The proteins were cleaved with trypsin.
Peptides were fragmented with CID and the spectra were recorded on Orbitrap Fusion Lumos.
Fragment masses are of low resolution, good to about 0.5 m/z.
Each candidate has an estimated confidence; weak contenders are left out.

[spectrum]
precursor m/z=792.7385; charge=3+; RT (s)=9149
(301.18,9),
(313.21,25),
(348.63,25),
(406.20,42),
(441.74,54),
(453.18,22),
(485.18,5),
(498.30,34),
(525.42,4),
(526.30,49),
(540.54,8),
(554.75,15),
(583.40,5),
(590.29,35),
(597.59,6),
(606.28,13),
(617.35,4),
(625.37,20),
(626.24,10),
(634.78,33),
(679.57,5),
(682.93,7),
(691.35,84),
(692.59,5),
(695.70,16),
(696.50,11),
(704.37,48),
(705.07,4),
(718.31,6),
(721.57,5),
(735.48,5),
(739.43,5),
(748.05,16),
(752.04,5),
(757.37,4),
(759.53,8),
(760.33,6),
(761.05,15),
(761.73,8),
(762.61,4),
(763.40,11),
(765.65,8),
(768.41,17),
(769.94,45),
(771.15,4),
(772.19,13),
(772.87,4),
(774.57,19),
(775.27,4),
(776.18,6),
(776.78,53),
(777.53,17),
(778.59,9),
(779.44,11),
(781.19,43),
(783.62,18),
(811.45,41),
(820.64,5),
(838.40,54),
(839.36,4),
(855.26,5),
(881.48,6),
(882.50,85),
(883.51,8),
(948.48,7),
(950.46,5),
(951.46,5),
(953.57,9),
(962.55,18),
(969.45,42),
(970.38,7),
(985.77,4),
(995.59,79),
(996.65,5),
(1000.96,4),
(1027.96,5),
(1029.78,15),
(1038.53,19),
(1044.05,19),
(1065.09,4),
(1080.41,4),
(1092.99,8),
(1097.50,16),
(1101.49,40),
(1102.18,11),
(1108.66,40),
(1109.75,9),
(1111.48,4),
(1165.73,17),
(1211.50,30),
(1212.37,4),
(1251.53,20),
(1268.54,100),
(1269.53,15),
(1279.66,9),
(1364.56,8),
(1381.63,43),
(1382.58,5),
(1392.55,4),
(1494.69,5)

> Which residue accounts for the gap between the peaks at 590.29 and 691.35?
Difference 101.06, in line with threonine (T) (residue mass 101.05).

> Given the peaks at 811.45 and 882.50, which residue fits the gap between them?
The separation is 71.05, consistent with alanine (A) at residue mass 71.04.

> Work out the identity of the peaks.
301.18 b1; 313.21 b4^2; 406.20 b6^2; 441.74 b7^2; 453.18 y3; 485.18 y7^2; 498.30 a3; 526.30 b3; 554.75 b9^2; 583.40 b10^2; 590.29 y4; 606.28 y9^2; 625.37 b4; 626.24 b4+i; 634.78 y10^2; 691.35 y5; 704.37 b12^2; 748.05 y12^2; 761.05 b13-H2O^2; 769.94 b13^2; 774.57 y13-H2O^2; 783.62 y13^2; 811.45 b6; 838.40 y6; 839.36 y6+i; 882.50 b7; 883.51 b7+i; 953.57 b16-H2O^2; 962.55 b16^2; 969.45 y7; 970.38 y7+i; 995.59 b8; 996.65 b8+i; 1038.53 y18^2; 1044.05 b17^2; 1080.41 y8-NH3; 1097.50 y8; 1101.49 b18^2; 1108.66 b9; 1109.75 b9+i; 1165.73 b10; 1211.50 y9; 1212.37 y9+i; 1251.53 y10-NH3; 1268.54 y10; 1269.53 y10+i; 1279.66 b11; 1364.56 y11-NH3; 1381.63 y11; 1382.58 y11+i; 1494.69 y12

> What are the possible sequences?
  [TMT6plex]-APQVADAILGNQMFTHYDR (very strong)

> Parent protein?
Clathrin heavy chain 1 (CLTC, Q00610), residues 592 to 610.

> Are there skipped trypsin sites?
None present.

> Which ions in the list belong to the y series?
y3, y4, y5, y6, y7, y8, y9, y10, y11, y12, y13 and y18.